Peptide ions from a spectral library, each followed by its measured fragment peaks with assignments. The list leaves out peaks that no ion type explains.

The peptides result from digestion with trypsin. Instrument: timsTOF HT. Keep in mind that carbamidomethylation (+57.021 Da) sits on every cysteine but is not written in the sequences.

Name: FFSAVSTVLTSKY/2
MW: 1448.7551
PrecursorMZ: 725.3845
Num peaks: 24
72.081 2 imm(V)
120.081 2 imm(F)
198.122 1 internal-SK-H2O
216.134 13 internal-SK
240.136 1 internal-SAV-H2O
258.144 7 internal-SAV
267.149 100 a2
288.132 5 internal-FSA-H2O
295.144 33 b2
306.144 6 internal-FSA
310.175 5 y2
317.181 4 internal-TSK
364.162 6 b3-H2O
382.175 13 b3
397.208 6 y3
401.237 2 internal-STVL
405.213 6 internal-FSAV
435.200 9 b4-H2O
453.209 5 b4
498.260 7 y4
552.280 1 b5
611.338 5 y5
898.486 8 y8
997.556 1 y9
Probability: 99%

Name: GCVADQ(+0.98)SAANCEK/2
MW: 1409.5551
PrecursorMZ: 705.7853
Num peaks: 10
72.080 22 imm(V)
218.058 100 b2
317.126 36 b3
550.223 40 y4
621.264 20 y5
632.241 20 b6
692.302 23 y6
779.324 38 y7
908.384 16 y8
1023.412 18 y9
Probability: 98%

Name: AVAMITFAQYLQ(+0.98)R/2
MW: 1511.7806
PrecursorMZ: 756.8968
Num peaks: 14
171.112 1 b2
175.120 2 y1
197.128 4 internal-IT-H2O
203.085 15 internal-AM
215.138 6 internal-IT
217.136 11 internal-MI-CO
242.150 100 b3
245.133 3 internal-MI
249.123 4 internal-TF
304.156 4 y2
345.196 5 a4
373.193 10 b4
417.247 2 y3
1027.525 1 y8
Probability: 90%